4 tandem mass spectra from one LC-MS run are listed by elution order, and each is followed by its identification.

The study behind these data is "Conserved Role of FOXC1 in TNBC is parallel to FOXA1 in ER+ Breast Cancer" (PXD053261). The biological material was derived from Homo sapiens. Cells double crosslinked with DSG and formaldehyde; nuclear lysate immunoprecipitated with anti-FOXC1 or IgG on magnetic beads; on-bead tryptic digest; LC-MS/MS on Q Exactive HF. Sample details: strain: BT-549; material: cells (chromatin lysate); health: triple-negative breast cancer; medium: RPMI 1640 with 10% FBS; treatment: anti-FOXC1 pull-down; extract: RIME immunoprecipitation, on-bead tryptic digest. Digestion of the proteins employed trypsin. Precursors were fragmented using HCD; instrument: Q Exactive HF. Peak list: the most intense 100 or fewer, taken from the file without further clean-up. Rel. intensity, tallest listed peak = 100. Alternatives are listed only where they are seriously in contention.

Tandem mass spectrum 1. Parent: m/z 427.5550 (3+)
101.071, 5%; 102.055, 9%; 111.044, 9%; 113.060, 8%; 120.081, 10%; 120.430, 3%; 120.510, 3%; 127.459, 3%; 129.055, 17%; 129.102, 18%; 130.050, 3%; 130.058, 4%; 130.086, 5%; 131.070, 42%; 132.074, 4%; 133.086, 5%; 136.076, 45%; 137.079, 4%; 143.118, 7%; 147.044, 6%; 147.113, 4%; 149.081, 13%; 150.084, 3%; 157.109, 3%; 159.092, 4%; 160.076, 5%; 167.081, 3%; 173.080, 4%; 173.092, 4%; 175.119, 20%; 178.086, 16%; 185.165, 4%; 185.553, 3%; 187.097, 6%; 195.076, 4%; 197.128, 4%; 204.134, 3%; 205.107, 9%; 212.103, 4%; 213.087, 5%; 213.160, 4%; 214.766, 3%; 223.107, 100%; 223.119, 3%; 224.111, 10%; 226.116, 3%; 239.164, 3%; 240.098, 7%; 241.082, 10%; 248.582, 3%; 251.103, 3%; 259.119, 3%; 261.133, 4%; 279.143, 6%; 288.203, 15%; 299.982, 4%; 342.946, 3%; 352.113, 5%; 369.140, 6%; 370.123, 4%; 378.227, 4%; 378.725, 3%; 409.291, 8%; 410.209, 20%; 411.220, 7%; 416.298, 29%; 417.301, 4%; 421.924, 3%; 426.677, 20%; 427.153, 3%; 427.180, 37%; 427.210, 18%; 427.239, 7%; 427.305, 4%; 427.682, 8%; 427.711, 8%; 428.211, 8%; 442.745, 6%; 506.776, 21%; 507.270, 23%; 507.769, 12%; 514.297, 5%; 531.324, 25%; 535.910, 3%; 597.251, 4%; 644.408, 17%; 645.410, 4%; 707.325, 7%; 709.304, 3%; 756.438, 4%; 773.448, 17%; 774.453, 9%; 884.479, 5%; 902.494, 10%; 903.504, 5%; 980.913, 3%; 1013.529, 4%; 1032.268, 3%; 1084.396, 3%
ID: SYQEELDKLR
Match confidence: confident
Marked peaks: a2 at 223.107, Y immonium at 136.076, y3 at 416.298, y4 at 531.324, y8-NH3++ at 507.270, y8-H2O++ at 506.776, y1 at 175.119, y5 at 644.408, y6 at 773.448, y2 at 288.203, y8-NH3++ isotope at 507.769, y7 at 902.494, a2 isotope at 224.111, E immonium at 102.055, y6 isotope at 774.453, y7-H2O++ at 442.745, Q immonium at 101.071, y4-NH3 at 514.297, y7-H2O at 884.479, y7 isotope at 903.504, y5 isotope at 645.410, Y immonium isotope at 137.079, y8-NH3 at 1013.529, y6-H2O++ at 378.227, y3 isotope at 417.301, y1-H2O at 157.109, b2 at 251.103, y6-H2O++ isotope at 378.725

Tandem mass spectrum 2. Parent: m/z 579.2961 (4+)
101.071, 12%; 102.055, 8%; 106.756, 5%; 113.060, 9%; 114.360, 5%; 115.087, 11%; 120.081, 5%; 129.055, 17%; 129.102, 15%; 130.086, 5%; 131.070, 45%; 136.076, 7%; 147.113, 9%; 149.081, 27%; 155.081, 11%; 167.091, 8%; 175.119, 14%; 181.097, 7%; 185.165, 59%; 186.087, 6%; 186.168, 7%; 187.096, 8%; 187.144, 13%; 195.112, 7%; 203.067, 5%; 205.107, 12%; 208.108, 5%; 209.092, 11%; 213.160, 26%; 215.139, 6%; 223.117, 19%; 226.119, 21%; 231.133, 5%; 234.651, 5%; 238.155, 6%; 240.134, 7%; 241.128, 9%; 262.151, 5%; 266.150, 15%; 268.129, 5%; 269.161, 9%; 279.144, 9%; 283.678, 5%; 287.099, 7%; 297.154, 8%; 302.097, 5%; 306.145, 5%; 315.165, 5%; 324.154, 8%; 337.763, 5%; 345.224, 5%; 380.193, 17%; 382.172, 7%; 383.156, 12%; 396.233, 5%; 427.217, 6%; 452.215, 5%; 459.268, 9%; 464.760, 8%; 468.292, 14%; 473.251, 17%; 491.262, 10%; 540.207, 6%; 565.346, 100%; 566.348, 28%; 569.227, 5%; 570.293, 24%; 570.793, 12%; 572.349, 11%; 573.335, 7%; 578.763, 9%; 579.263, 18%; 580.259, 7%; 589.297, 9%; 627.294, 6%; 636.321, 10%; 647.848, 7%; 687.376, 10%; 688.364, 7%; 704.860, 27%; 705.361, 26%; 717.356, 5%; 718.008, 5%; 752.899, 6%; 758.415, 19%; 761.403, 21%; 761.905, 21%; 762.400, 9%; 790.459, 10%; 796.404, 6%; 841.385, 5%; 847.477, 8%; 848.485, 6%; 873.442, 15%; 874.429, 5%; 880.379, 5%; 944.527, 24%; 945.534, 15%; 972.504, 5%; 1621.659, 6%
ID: QPPPAPPEQADGNAPGPQPPPVR
Match confidence: fairly confident
Marked peaks: y5 at 565.346, y5 isotope at 566.348, y9 at 944.527, b2 at 226.119, b5-H2O at 473.251, int PGPQ at 380.193, y9 isotope at 945.534, int PPA at 266.150, y4 at 468.292, y1 at 175.119, a1 at 101.071, b2-NH3 at 209.092, b5 at 491.262, y7 at 790.459, int PPAPPE at 589.297, int PPE at 324.154, E immonium at 102.055, y8 at 847.477, int DGN at 287.099, b8-H2O at 796.404, y8 isotope at 848.485, b2-H2O at 208.108, b3-NH3 at 306.145, int PPEQ at 452.215, y4++ at 234.651
Likely co-fragmented peptide: QGVDADINGLR, 2+, precursor 579.30. Ions: b2 at 186.087, y3 at 345.224, y4 at 459.268, y5 at 572.349, y6 at 687.376, y7 at 758.415, y8 at 873.442, y9 at 972.504

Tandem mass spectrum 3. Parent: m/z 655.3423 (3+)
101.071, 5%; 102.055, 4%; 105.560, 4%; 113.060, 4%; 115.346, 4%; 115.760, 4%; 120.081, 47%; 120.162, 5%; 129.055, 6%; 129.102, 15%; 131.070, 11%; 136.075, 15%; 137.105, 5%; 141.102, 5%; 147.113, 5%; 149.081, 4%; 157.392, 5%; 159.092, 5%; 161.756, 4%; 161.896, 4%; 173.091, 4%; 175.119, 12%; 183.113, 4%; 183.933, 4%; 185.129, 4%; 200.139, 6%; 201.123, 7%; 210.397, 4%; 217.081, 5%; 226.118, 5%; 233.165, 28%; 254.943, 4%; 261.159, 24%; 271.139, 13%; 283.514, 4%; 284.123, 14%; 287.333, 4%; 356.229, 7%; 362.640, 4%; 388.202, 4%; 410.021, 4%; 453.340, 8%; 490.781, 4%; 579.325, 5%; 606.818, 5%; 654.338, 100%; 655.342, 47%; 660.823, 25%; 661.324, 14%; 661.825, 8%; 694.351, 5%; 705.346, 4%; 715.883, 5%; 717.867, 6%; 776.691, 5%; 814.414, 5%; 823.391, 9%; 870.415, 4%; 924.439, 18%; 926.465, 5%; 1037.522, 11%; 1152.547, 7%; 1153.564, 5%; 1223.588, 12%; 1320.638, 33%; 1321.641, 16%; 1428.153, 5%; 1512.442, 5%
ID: LFVGNLPADITEDEFKR
Match confidence: confident
Marked peaks: precursor+++ at 655.342, F immonium at 120.081, y11 at 1320.638, a2 at 233.165, y11++ at 660.823, b2 at 261.159, y7 at 924.439, y11 isotope at 1321.641, int PAD at 284.123, y11++ isotope at 661.324, int VGN at 271.139, y10 at 1223.588, y1 at 175.119, y8 at 1037.522, y6 at 823.391, y11++ 2nd isotope at 661.825, y9 at 1152.547, y5 at 694.351, y4 at 579.325, E immonium at 102.055

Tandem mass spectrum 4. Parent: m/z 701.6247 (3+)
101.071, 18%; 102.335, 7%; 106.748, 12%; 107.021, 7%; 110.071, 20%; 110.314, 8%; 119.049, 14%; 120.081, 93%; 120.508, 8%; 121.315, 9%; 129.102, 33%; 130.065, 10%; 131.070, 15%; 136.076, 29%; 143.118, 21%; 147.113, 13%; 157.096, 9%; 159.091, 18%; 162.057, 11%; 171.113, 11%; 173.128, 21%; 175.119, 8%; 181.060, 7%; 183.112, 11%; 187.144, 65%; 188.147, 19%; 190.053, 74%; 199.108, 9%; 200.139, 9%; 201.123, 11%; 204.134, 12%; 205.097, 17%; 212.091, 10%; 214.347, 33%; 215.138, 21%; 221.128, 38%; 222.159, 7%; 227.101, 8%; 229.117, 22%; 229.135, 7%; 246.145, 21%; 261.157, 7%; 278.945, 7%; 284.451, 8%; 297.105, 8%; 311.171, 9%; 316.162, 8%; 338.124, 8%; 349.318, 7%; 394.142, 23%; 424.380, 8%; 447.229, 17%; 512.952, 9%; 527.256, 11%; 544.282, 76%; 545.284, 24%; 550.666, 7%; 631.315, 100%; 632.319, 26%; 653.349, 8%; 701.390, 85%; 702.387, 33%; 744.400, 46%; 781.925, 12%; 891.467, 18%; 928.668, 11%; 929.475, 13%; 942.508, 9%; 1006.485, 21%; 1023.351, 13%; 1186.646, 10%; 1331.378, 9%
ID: [Acetyl]-M[Oxidation]FGAGDEDDTDFLSPSGGAR
Match confidence: fairly confident
Marked peaks: y7 at 631.315, F immonium at 120.081, y6 at 544.282, b1 at 190.053, y8 at 744.400, y7 isotope at 632.319, y6 isotope at 545.284, b3 at 394.142, int LS-CO at 173.128, y10 at 1006.485, y9 at 891.467, y5 at 447.229, int FG at 205.097, int LS-H2O at 183.112, a1 at 162.057, y6-NH3 at 527.256, int LS at 201.123, y1 at 175.119, y7++ at 316.162, int FL at 261.157